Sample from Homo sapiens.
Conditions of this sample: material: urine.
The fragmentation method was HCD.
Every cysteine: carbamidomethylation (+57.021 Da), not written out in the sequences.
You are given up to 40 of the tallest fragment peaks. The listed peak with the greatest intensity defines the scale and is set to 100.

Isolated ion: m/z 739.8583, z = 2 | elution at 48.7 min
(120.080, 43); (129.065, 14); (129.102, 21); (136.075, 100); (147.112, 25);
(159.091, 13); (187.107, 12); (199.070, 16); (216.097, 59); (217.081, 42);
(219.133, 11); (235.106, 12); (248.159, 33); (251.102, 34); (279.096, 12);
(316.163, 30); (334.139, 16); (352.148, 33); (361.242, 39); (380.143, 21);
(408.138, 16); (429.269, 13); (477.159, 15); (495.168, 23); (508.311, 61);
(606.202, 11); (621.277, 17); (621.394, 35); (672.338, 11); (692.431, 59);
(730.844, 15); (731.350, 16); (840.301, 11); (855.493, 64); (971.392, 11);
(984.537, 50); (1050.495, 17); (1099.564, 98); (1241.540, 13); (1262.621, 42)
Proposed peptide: TN(+0.98)YDEYAIFLTK
Reliability: very strong
Formula: C69H99N13O23
Theoretical neutral mass: 1477.6977 Da
Error: +3.0 ppm
Matched intensity: 81%
Cleavages seen: 10 of 11
Protein: Protein AMBP (AMBP, P02760)
Protein positions: 125-136
Ions assigned:
(120.080, 43) [imm(F)]; (129.065, 14) [none]; (129.102, 21) [y1-H2O+]; (136.075, 100) [imm(Y)]; (147.112, 25) [y1+];
(159.091, 13) [none]; (187.107, 12) [none]; (199.070, 16) [b2-H2O+]; (216.097, 59) [none]; (217.081, 42) [b2+];
(219.133, 11) [none]; (235.106, 12) [internal-YA]; (248.159, 33) [y2+]; (251.102, 34) [internal-N(+0.98)Y-CO]; (279.096, 12) [internal-N(+0.98)Y];
(316.163, 30) [none]; (334.139, 16) [none]; (352.148, 33) [a3+]; (361.242, 39) [y3+]; (380.143, 21) [b3+];
(408.138, 16) [internal-YDE]; (429.269, 13) [none]; (477.159, 15) [b4-H2O+]; (495.168, 23) [b4+]; (508.311, 61) [y4+];
(606.202, 11) [b5-H2O+]; (621.277, 17) [none]; (621.394, 35) [y5+]; (672.338, 11) [none]; (692.431, 59) [y6+];
(730.844, 15) [parent-H2O++]; (731.350, 16) [parent-H2O++ M+1]; (840.301, 11) [b7-H2O+]; (855.493, 64) [y7+]; (971.392, 11) [b8+];
(984.537, 50) [y8+]; (1050.495, 17) [none]; (1099.564, 98) [y9+]; (1241.540, 13) [none]; (1262.621, 42) [y10+]